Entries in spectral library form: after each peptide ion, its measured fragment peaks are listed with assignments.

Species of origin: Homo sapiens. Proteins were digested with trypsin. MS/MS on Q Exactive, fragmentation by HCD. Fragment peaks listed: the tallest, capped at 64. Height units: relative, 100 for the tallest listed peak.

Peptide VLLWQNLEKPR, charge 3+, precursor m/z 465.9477
120.082[85]
129.103[96]
130.066[10]
130.087[35]
136.077[50]
141.103[41]
143.119[19]
147.114[36]
155.119[8]
158.094[19] (y1-NH3)
159.093[45] (imm(W))
173.130[20]
175.121[83] (y1)
177.104[10]
183.115[9]
183.151[23]
185.166[100] (a2)
188.072[20]
193.241[16]
193.261[9]
193.301[10]
199.182[22]
201.125[18]
205.099[9]
213.162[40] (b2)
226.120[9]
233.166[10]
234.147[19]
235.110[25]
240.136[10]
272.175[58] (y2)
288.205[49]
298.121[8]
300.174[18] (internal LW)
349.187[51]
400.268[24] (y3)
417.248[9]
433.751[17] (y7-H2O 2+)
434.244[25] (y7-NH3 2+)
442.756[17] (y7 2+)
477.135[9]
477.228[8]
477.305[18]
477.375[16]
477.437[12]
477.495[8]
489.266[18]
494.299[9]
527.281[9] (y8-NH3 2+)
529.313[23] (y4)
535.799[29] (y8 2+)
546.292[28]
557.380[15]
590.311[9]
592.340[10] (y9 2+)
604.389[9]
642.393[18] (y5)
730.384[8]
735.464[16]
739.417[8] (y6-NH3)
756.444[62] (y6)
867.478[27] (y7-NH3)
884.500[72] (y7)
1070.578[17] (y8)
Probability: 0.99

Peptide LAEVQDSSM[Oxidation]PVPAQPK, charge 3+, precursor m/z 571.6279
120.081[4]
129.103[12] (y1-H2O)
130.087[2] (y1-NH3)
135.077[4]
147.114[5] (y1)
153.067[6]
157.135[17] (a2)
169.098[7] (internal PA)
169.135[36] (internal PV-CO)
173.130[2]
175.120[9]
183.114[5]
185.130[25] (b2)
185.166[2]
191.611[4]
191.633[4]
191.653[3]
191.670[3]
191.686[3]
197.130[5] (internal PV)
199.182[5]
201.089[5] (internal AE)
201.125[6]
217.065[2]
226.155[4] (y2-H2O)
228.135[4] (internal VQ)
244.095[4] (internal QD)
244.167[26] (y2)
269.162[2]
297.158[52] (internal PAQ)
300.158[4] (internal AEV)
314.173[18] (b3)
339.169[2]
354.215[9] (y3-H2O)
355.198[12] (y3-NH3)
372.225[2] (y3)
377.181[7]
385.247[4] (a4)
394.211[2] (internal PAQP)
397.690[2]
413.244[7] (b4)
419.127[2]
443.263[2] (y4)
473.175[6]
473.256[5]
473.322[4]
473.377[2]
490.263[4]
493.280[8] (internal PVPAQ)
540.318[100] (y5)
556.320[2]
619.311[8]
656.328[5] (b6)
732.391[2]
735.100[5]
736.439[32] (y7)
746.386[5]
766.377[8]
794.368[4]
812.385[5] (b8-H2O)
913.428[2] (b9-CH4SO)
918.477[8]
927.522[3]
927.697[2]
Probability: 0.99

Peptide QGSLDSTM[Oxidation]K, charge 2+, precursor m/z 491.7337
120.082[6]
129.067[7]
129.103[100] (y1-H2O)
130.087[17] (y1-NH3)
141.067[5]
145.062[5]
147.114[21] (y1)
155.082[12]
158.094[17] (a2)
159.077[5]
169.062[26] (b2-NH3)
173.130[33]
175.120[70]
186.089[23] (b2)
191.993[12]
192.014[12]
192.032[7]
192.049[6]
201.125[12]
216.136[15]
230.152[7] (y2-CH4SO)
233.985[5]
255.111[5] (b3-H2O)
255.147[7]
270.157[7]
272.174[25]
286.152[12]
294.150[11] (y2)
301.116[6]
323.174[11]
341.186[6]
373.224[5]
401.217[7]
418.230[24] (y4-CH4SO)
447.233[13]
450.729[21]
460.255[24]
461.252[6]
470.936[15]
472.254[11]
474.075[14]
474.160[15]
474.232[22]
474.287[5]
482.232[13] (y4)
482.793[12]
483.227[24] (b5-H2O)
489.192[14]
498.273[27]
533.264[25] (y5-CH4SO)
555.293[40]
594.280[6]
597.260[28] (y5)
666.326[5]
667.427[18]
683.349[22]
693.344[5]
726.469[6]
733.385[6]
735.199[14]
780.373[13]
798.383[29]
929.311[6]
929.501[6]
Probability: 0.99

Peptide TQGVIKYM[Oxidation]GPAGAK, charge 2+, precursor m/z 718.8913
129.104[48] (y1-H2O)
130.087[10] (y1-NH3)
147.114[40] (y1)
157.098[8]
175.120[26]
185.093[7]
192.633[9]
192.668[9]
192.692[24]
192.714[22]
192.733[21]
192.750[12]
192.766[9]
195.078[8]
197.130[8]
201.125[9] (y2-NH3)
212.105[21] (b2-H2O)
213.088[8] (b2-NH3)
218.152[11] (y2)
230.115[57] (b2)
242.152[26]
272.161[11]
275.173[18] (y3)
287.137[60] (b3)
287.920[6]
329.147[9]
341.185[7]
355.238[7]
358.212[13] (a4)
386.206[20] (b4)
468.297[11]
475.694[7]
475.816[23]
475.904[24]
475.971[21]
489.144[11]
489.248[17] (b9-NH3 2+)
489.382[7]
500.285[22] (y6)
572.342[7]
572.829[6]
583.324[9] (y7-CH4SO)
604.836[8]
628.392[18]
656.344[30]
673.366[100]
686.889[38] (prec-CH4SO 2+)
726.352[9]
731.633[20]
732.829[11]
734.368[6]
746.389[26] (y8-CH4SO)
770.422[46]
810.387[29] (y8)
874.484[24] (y9-CH4SO)
932.514[7]
932.751[12]
932.943[8]
938.480[30] (y9)
939.468[9]
987.568[32] (y10-CH4SO)
1051.568[21] (y10)
1143.662[26] (y12-CH4SO)
1305.563[7]
Probability: 0.99

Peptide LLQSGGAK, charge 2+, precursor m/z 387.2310
128.083[3]
129.067[6]
129.094[2]
129.103[56] (y1-H2O)
130.087[12] (y1-NH3)
143.119[36]
147.114[22] (y1)
155.083[2]
157.110[3]
158.094[9]
171.114[17]
175.120[43]
183.114[4]
185.166[3]
191.557[3]
191.579[3]
191.602[3]
191.874[3]
191.907[3]
191.953[2]
199.110[11]
199.182[44] (a2)
202.083[3] (internal SGG)
215.141[3]
217.120[11]
218.152[4] (y2)
226.121[2]
227.178[3] (b2)
240.137[2]
244.168[8]
272.173[100]
273.123[2] (internal QSG)
275.174[7] (y3)
313.116[9]
319.174[2]
332.195[10] (y4)
369.230[3]
376.196[3]
399.210[4]
401.178[3]
419.225[22] (y5)
434.204[3]
473.021[3]
473.108[3]
473.285[3]
473.583[3]
473.729[3]
473.797[2]
473.860[2]
473.924[3]
475.266[2]
489.153[3]
489.241[4]
489.301[3]
503.299[3]
529.279[17] (y6-H2O)
530.261[40] (y6-NH3)
546.293[3]
547.287[41] (y6)
562.258[3]
604.311[6]
655.313[3]
660.371[20] (y7)
735.120[7]
Probability: 0.99